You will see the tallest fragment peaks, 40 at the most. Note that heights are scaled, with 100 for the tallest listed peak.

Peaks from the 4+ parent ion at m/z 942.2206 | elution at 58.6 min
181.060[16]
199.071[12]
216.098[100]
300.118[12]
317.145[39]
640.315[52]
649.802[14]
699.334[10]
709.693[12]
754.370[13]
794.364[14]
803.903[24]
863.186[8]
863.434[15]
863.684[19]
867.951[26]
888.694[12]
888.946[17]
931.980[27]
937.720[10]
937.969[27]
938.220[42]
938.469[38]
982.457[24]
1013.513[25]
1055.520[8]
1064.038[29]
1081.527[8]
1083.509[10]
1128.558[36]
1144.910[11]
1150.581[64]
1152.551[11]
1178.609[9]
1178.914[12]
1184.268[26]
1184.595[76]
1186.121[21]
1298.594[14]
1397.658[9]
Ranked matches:
  SQTPSERPTAQDVLETYQKVLDTLRDAMMSQAR	90%
Modifications: none
Monoisotopic mass: 3764.8462 Da
Mass error: +1.9 ppm
Bonds covered: 14 of 32
Protein match: Protein O-mannose kinase (POMK, Q9H5K3)
Protein positions: 315-347
Order taken from the database: S1-Q2, P4-D12, L21-D22, L24-D26, A27-R33
Ion assignments:
181.060[16] = unassigned
199.071[12] = b2-NH3
216.098[100] = b2
300.118[12] = b3-NH3
317.145[39] = b3
640.315[52] = y11++
649.802[14] = b12++
699.334[10] = b13++
709.693[12] = y18+++
754.370[13] = y13++
794.364[14] = y7
803.903[24] = y14++
863.186[8] = y30++++
863.434[15] = b23+++
863.684[19] = unassigned
867.951[26] = y15++
888.694[12] = unassigned
888.946[17] = unassigned
931.980[27] = y16++
937.720[10] = p-H2O++++
937.969[27] = p-NH3++++
938.220[42] = p-NH3++++ iso1
938.469[38] = p-NH3++++ iso2
982.457[24] = unassigned
1013.513[25] = y17++
1055.520[8] = unassigned
1064.038[29] = y18++
1081.527[8] = unassigned
1083.509[10] = unassigned
1128.558[36] = y19++
1144.910[11] = unassigned
1150.581[64] = y30+++
1152.551[11] = unassigned
1178.609[9] = unassigned
1178.914[12] = unassigned
1184.268[26] = y31+++
1184.595[76] = y31+++ iso1
1186.121[21] = unassigned
1298.594[14] = b12
1397.658[9] = b13

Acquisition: The sample was taken from Homo sapiens. The digest was prepared with trypsin. The method of fragmentation was HCD.